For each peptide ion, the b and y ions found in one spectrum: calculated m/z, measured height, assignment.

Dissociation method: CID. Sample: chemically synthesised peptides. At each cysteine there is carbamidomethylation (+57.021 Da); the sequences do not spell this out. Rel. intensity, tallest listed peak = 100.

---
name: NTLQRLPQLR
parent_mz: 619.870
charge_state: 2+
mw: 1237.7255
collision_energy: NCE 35
x: [175.12, 216.10, 288.20, 313.70, 329.18, 391.75, 416.26, 455.78, 457.24, 476.27, 512.32, 513.31, 532.81, 562.85, 613.34, 626.40, 726.43, 782.50, 951.54, 1064.62]
abundance: [5, 10, 5, 3, 10, 5, 5, 5, 3, 5, 13, 100, 5, 18, 31, 36, 51, 5, 26, 51]
assignment: ["y1+", "b2+", "y2+", "y5++", "b3+", "y6++", "y3+", "y7++", "b4+", "b8++", "y8++", "y4+", "b9++", "y9++", "b5+", "y5+", "b6+", "y6+", "b8+", "b9+"]

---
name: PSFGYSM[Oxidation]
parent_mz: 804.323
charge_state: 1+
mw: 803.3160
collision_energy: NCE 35
x: [253.09, 332.16, 389.18, 416.15, 473.17, 552.25, 620.24, 639.28, 707.27]
abundance: [17, 5, 13, 19, 17, 100, 92, 67, 17]
assignment: ["y2+", "b3+", "b4+", "y3+", "y4+", "b5+", "y5+", "b6+", "y6+"]

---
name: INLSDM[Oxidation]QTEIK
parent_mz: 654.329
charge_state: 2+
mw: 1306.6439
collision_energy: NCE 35
x: [228.13, 260.20, 341.22, 383.19, 389.24, 428.25, 484.22, 490.29, 540.77, 543.28, 597.79, 618.35, 690.31, 765.38, 818.37, 880.41, 919.42, 967.44, 1048.46, 1080.52, 1161.55, 1194.57]
abundance: [25, 9, 14, 3, 6, 5, 2, 12, 45, 10, 24, 10, 3, 21, 5, 32, 4, 100, 12, 65, 15, 4]
assignment: ["b2+", "y2+", "b3+", "y6++", "y3+", "b4+", "y8++", "y4+", "y9++", "b5+", "y10++", "y5+", "b6+", "y6+", "b7+", "y7+", "b8+", "y8+", "b9+", "y9+", "b10+", "y10+"]

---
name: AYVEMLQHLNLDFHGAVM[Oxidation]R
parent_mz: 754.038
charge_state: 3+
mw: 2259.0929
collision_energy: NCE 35
x: [235.11, 246.63, 322.15, 334.18, 343.67, 417.21, 421.22, 463.22, 474.72, 486.73, 492.26, 531.26, 543.28, 549.28, 588.28, 594.26, 600.30, 644.83, 656.84, 686.34, 707.34, 713.36, 714.35, 777.39, 833.41, 835.40, 856.42, 884.93, 899.45, 920.45, 948.44, 963.97, 969.98, 972.46, 1013.50, 1043.50, 1061.52, 1085.54, 1095.04, 1175.56, 1199.59, 1288.65, 1312.67, 1427.70, 1574.77]
abundance: [17, 3, 3, 13, 18, 55, 8, 15, 12, 12, 12, 13, 8, 77, 22, 23, 18, 28, 18, 28, 30, 82, 22, 17, 55, 13, 40, 10, 77, 12, 18, 100, 7, 17, 65, 13, 8, 18, 8, 8, 8, 3, 5, 40, 10]
assignment: ["b2+", "y4++", "y2+", "b3+", "y6++", "y7++", "y3+", "b4+", "y8++", "b8++", "y4+", "y9++", "b9++", "y5+", "y10++", "b5+", "b10++", "y11++", "b11++", "y6+", "b6+", "y12++", "b12++", "y13++", "y7+", "b7+", "b14++", "b15++", "y15++", "b16++", "y8+", "y16++", "b17++", "b8+", "y17++", "b18++", "y9+", "b9+", "y18++", "y10+", "b10+", "y11+", "b11+", "b12+", "b13+"]

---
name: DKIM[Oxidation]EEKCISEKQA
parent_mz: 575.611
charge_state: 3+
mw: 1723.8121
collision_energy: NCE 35
x: [218.11, 244.13, 346.21, 357.21, 418.20, 445.72, 475.25, 482.25, 504.25, 525.73, 546.77, 562.28, 582.28, 611.29, 625.79, 633.29, 675.37, 684.81, 690.31, 741.35, 754.36, 762.33, 818.39, 835.40, 890.43, 1163.54, 1379.62]
abundance: [6, 8, 6, 9, 7, 2, 6, 9, 7, 20, 34, 33, 8, 6, 5, 16, 18, 29, 22, 68, 100, 13, 14, 12, 13, 3, 2]
assignment: ["y2+", "b2+", "y3+", "b3+", "y7++", "b7++", "y4+", "y8++", "b4+", "b8++", "y9++", "y5+", "b9++", "y10++", "b10++", "b5+", "y6+", "y11++", "b11++", "y12++", "b12++", "b6+", "b13++", "y7+", "b7+", "b9+", "b11+"]

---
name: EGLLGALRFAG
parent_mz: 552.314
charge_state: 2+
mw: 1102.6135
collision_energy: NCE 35
x: [187.07, 282.17, 294.14, 300.16, 402.74, 405.75, 413.24, 450.25, 459.28, 470.26, 479.28, 487.79, 514.80, 541.30, 563.33, 634.37, 654.38, 691.39, 804.47, 810.48, 917.56, 957.55]
abundance: [4, 3, 8, 19, 9, 4, 21, 32, 19, 22, 20, 29, 100, 12, 29, 15, 11, 81, 25, 19, 2, 8]
assignment: ["b2+", "y5++", "y3+", "b3+", "y8++", "b8++", "b4+", "y4+", "y9++", "b5+", "b9++", "y10++", "b10++", "b6+", "y5+", "y6+", "b7+", "y7+", "y8+", "b8+", "y9+", "b9+"]

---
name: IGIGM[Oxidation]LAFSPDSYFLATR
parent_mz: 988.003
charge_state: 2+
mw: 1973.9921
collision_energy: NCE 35
x: [347.20, 460.29, 488.25, 601.34, 607.36, 672.37, 770.42, 817.90, 819.44, 846.41, 857.45, 902.95, 906.48, 931.46, 972.48, 1069.53, 1118.56, 1156.56, 1205.59, 1303.63, 1368.65, 1374.67, 1487.75, 1515.72, 1628.80, 1634.79, 1691.81, 1699.84]
abundance: [5, 8, 4, 5, 8, 10, 4, 2, 16, 3, 15, 4, 8, 5, 3, 87, 4, 100, 1, 72, 2, 41, 12, 1, 3, 1, 1, 2]
assignment: ["y3+", "y4+", "b5+", "b6+", "y5+", "b7+", "y6+", "y14++", "b8+", "y15++", "y7+", "y16++", "b9+", "y17++", "y8+", "y9+", "b11+", "y10+", "b12+", "y11+", "b13+", "y12+", "y13+", "b14+", "b15+", "y14+", "y15+", "b16+"]